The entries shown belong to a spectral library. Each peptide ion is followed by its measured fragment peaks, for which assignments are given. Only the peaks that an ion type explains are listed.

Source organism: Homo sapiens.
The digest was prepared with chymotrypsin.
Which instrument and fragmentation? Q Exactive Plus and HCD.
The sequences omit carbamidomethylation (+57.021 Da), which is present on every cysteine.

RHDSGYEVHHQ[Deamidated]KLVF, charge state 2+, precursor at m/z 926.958
110.074 | 9.4 H immonium
267.108 | 5.5 internal HQ[Deamidated]
277.140 | 3.6 b2-NH3
294.167 | 45.5 b2
392.168 | 3.8 b3-NH3
395.203 | 5.6 internal HQ[Deamidated]K
409.194 | 92.5 b3
506.332 | 14.8 y4
541.247 | 3.3 b9++
609.774 | 11.3 b10++
635.377 | 6.1 y5
665.293 | 3.1 b11-H2O++
674.294 | 34.9 b11++
729.333 | 4.1 b12-H2O++
729.834 | 5.1 b12-NH3++
738.340 | 68.3 b12++
772.435 | 13.3 y6
785.877 | 93.0 b13-H2O++
794.883 | 51.8 b13++
835.413 | 5.3 b14-H2O++
844.416 | 100.0 b14++
845.349 | 11.9 b7
909.490 | 8.8 y7
917.950 | 15.0 precursor-H2O++
918.449 | 20.4 precursor-NH3++
944.421 | 13.7 b8
1008.565 | 4.5 y8
1053.481 | 3.6 a9
1081.477 | 30.5 b9
1218.538 | 12.0 b10
1347.582 | 10.8 b11
1444.722 | 25.9 y12
1559.753 | 13.7 y13
Confidence: very high

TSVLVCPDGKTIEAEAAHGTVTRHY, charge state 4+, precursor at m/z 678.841
110.072 | 29.0 H immonium
133.043 | 22.6 C(cam) immonium
143.081 | 12.4 internal AA
159.113 | 10.1 internal SV-CO
161.092 | 50.3 a2
171.076 | 19.4 b2-H2O
185.165 | 40.7 internal VL-CO
187.108 | 9.0 internal SV
187.144 | 35.2 internal TI-CO
189.087 | 52.6 b2
213.160 | 39.7 internal VL
215.139 | 12.3 internal TI
232.111 | 9.0 internal VC-CO
260.106 | 27.0 internal VC
270.145 | 80.6 b3-H2O
288.155 | 40.1 b3
300.192 | 7.7 internal SVL
312.228 | 7.1 internal VLV
319.140 | 10.1 y2
373.119 | 7.5 internal CPD
373.190 | 19.4 internal LVC
373.244 | 5.8 a4
383.229 | 7.3 b4-H2O
398.203 | 10.7 internal PDGK
401.239 | 17.2 b4
485.746 | 27.1 y8++
521.266 | 6.6 y9++
556.784 | 10.7 y10++
576.289 | 6.3 y4
614.316 | 7.1 y17+++
656.822 | 10.6 y12++
685.008 | 53.4 y19+++
721.343 | 15.3 y13++
738.351 | 100.0 y20+++
771.374 | 31.1 y21+++
776.404 | 8.4 y6
777.885 | 9.9 y14++
809.070 | 49.7 y22+++
828.410 | 23.8 y15++
833.425 | 44.0 y7
842.092 | 24.1 y23+++
871.102 | 6.9 y24+++
871.440 | 12.1 y24+++ iso1
920.968 | 20.0 y17++
970.484 | 19.0 y8
978.482 | 7.2 y18++
1018.002 | 9.8 y19-H2O++
1027.009 | 79.6 y19++
1041.524 | 7.1 y9
1107.023 | 17.3 y20++
Confidence: very high